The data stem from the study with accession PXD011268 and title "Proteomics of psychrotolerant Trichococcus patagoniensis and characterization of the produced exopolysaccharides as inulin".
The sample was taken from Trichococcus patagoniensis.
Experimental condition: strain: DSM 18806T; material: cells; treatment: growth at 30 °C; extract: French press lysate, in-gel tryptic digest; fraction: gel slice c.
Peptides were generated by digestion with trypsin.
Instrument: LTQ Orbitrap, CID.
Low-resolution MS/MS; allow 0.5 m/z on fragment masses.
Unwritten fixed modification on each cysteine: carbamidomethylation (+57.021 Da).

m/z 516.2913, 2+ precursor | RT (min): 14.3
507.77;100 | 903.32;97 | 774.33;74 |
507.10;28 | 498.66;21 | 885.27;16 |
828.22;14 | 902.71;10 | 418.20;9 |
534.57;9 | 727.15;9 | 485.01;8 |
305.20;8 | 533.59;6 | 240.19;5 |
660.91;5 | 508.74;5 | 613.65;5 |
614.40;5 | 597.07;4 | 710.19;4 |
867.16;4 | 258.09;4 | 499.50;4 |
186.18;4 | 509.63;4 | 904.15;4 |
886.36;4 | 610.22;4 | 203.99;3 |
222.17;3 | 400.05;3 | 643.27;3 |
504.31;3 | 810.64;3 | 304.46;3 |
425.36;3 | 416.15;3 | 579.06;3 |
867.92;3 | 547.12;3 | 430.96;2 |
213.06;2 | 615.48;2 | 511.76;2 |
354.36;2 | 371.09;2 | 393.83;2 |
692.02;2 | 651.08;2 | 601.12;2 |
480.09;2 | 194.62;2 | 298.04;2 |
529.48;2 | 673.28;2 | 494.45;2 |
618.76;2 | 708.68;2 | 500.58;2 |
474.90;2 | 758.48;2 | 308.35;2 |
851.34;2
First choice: KELNELTGK
Est. probability: 0.99
Next best: nothing close
PTMs: none
Calculated mass: 1030.5659 Da
Mass error: +2.1 ppm
Share of listed intensity explained: 53%
Bond coverage: 8 of 8
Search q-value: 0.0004
Taxon: Trichococcus patagoniensis
Observed mass: 1030.568 Da
Labelled peaks:
y2 203.99
y3 305.20
y4 418.20
y5 547.12
y7 774.33
y8 903.32
b2 258.09
b3 371.09
b4 485.01
b6 727.15
b7 828.22
b8 885.27
y4-H2O 400.05
y6-H2O 643.27
b5-NH3 597.07
b6-NH3 710.19
precursor-H2O++ 507.10
y8 M+1 904.15